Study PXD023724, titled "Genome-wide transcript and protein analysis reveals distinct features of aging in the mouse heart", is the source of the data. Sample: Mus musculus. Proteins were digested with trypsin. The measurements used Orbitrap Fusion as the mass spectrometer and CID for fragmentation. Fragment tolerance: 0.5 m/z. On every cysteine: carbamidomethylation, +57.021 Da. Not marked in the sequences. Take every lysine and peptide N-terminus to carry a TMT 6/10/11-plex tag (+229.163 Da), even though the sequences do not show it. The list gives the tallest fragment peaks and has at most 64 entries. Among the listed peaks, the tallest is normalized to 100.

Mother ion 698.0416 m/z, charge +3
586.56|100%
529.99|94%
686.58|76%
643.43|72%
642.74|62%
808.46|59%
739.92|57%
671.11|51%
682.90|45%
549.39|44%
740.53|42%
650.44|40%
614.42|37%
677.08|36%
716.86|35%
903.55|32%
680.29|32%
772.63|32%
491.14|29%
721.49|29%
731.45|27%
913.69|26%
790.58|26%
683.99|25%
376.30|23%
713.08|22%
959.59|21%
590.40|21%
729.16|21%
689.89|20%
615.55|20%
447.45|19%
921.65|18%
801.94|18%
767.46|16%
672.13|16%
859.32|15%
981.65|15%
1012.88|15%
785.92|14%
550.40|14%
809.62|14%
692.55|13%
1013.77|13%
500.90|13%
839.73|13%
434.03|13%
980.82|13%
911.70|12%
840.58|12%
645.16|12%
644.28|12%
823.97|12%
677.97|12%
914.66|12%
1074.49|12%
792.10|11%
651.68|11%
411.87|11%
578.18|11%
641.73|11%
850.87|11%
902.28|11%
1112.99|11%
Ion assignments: 549.39 y4+, 650.44 y5+, 721.49 y6+, 808.46 y7+, 921.65 y8+, 911.70 b7+, 529.99 b8++, 586.56 b9++, 686.58 b11++, 772.63 b13++, 959.59 b16++, 550.40 y4+ 13C, 809.62 y7+ 13C
Proposed peptide: NIANPTAM[Oxidation]LLSATNM[Oxidation]LR
Reliability: 99%
PTMs: oxidation on M8 and oxidation on M15
Theoretical neutral mass: 2091.1019 Da
Mass error: +0.5 ppm
Protein: Isocitrate dehydrogenase [NAD] subunit, mitochondrial (Idh3b, Q91VA7)
Location: 317-333
Protein's organism: Mus musculus